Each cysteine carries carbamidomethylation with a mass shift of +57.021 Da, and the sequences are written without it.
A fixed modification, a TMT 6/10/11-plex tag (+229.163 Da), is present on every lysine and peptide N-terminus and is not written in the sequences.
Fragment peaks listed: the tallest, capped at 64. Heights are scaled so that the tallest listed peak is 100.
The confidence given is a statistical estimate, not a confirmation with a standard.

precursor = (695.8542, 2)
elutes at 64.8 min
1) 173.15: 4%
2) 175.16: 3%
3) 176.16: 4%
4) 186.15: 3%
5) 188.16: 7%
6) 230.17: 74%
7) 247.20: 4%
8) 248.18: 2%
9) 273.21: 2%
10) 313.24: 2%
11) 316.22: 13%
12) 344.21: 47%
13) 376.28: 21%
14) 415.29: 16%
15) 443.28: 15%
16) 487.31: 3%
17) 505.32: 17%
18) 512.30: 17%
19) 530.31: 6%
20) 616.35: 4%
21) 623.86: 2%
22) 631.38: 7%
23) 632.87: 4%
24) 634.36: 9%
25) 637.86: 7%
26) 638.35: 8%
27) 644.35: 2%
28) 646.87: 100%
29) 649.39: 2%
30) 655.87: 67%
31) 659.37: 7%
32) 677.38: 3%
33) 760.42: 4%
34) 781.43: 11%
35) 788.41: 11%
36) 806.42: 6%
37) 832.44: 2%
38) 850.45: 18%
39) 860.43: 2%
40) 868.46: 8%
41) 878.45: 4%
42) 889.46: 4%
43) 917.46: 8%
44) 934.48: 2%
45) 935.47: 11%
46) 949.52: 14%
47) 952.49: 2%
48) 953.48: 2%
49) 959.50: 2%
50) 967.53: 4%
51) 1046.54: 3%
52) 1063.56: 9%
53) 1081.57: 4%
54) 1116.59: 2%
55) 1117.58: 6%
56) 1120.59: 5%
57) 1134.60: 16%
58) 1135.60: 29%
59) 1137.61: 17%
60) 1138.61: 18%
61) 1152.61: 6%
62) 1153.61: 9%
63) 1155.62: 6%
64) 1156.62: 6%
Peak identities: 230.17 whole tag | 316.22 a1 | 344.21 b1 | 376.28 y1 | 415.29 a2 | 443.28 b2 | 487.31 y2-H2O | 505.32 y2 | 512.30 b3-H3PO4 | 616.35 y3-H2O | 634.36 y3 | 646.87 precursor-H3PO4 2+ | 659.37 b4-H3PO4 | 781.43 y4 | 788.41 b5-H3PO4 | 850.45 y5-H3PO4 | 917.46 b6-H3PO4 | 949.52 y6-H3PO4
ID: NVS[Phospho]FEEK (0.99)
PTMs: phosphorylation on S3
Molecular formula: C53[13C]8H98N11[15N]2O21P
Calculated monoisotopic mass: 1389.6947 Da
Bond coverage: 6 of 6
Protein match: LEM3/CDC50 family protein, putative (PF3D7_1029400, Q8IJB1)
Protein's organism: Plasmodium falciparum
Measured neutral mass: 1389.694 Da
Order not fixed by the main ion series: none

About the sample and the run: Sampled organism(s): Plasmodium falciparum 3D7. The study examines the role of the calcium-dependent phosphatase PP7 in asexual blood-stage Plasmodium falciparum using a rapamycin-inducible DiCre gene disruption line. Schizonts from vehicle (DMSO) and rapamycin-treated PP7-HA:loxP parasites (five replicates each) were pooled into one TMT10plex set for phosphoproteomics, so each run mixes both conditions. The sample: strain: 3D7 DiCre PP7-HA:loxP; material: schizonts (saponin-lysed parasite pellet); medium: RPMI 1640 with Albumax II in human erythrocytes; extract: SMOAC phosphopeptide enrichment, basic reversed-phase fractionation; tmt channels: vehicle (DMSO) vs rapamycin-induced PP7 disruption, 5 each; fraction: fraction 4. The proteins were cleaved with trypsin. Fragmentation: HCD; instrument: Orbitrap Eclipse.